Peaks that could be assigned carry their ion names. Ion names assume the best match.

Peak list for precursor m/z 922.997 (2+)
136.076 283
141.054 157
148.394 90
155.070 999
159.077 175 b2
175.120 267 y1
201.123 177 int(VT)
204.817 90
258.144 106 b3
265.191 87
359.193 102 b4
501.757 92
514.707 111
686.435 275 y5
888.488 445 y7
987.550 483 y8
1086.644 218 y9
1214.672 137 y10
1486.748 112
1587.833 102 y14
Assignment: SAVTGNTQVVSDWLLVR
Confidence: 0.99
Modifications: none | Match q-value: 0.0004 | Measured neutral mass: 1843.979 Da | Order not fixed by the main ion series: S1-A2, G5-T7, S11-D12, W13-V16

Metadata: Digestion enzyme: trypsin. Which instrument? Orbitrap Fusion. Fragment peaks have been charge-reduced to 1+ wherever their charge could be determined.